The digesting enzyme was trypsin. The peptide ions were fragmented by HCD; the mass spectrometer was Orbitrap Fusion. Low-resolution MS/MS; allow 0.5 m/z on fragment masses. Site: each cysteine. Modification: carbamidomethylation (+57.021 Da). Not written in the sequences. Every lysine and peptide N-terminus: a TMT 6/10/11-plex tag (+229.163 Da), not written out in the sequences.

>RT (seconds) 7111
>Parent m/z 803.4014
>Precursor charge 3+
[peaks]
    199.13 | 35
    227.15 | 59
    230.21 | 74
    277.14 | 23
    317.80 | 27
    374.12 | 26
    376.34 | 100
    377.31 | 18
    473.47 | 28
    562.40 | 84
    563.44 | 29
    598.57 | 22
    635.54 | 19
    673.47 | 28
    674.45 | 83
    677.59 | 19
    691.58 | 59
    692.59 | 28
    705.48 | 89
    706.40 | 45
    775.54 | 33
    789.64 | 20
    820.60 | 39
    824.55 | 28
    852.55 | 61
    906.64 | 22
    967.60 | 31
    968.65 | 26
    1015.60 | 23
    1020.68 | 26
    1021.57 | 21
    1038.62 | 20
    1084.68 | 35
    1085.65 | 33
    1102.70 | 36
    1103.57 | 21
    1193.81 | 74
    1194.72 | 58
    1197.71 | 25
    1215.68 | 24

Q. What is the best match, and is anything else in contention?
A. {"QEM[Oxidation]AFYSLPEFEEWK": "near certain, 99%"}

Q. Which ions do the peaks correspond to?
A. y1 at 376.34; y1 isotope at 377.31; y2 at 562.40; y2 isotope at 563.44; y3-H2O at 673.47; y3 at 691.58; y3 isotope at 692.59; b4 at 705.48; b4 isotope at 706.40; y4 at 820.60; a5 at 824.55; b5 or y11^2 at 852.55; y5 at 967.60; b6 at 1015.60; b7 at 1102.70; b7 isotope at 1103.57; y7 at 1193.81; y7 isotope at 1194.72; b8-H2O at 1197.71; b8 at 1215.68

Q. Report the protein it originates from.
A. DNA topoisomerase 2-alpha (TOP2A, P11388), residues 585 to 599.

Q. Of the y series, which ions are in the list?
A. y1, y2, y3, y4, y5 and y7.

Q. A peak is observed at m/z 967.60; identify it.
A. m/z 967.60 is identified as y5, representing the last 5 residues (FEEWK), charge 1+.

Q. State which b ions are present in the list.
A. b4, b6, b7 and b8.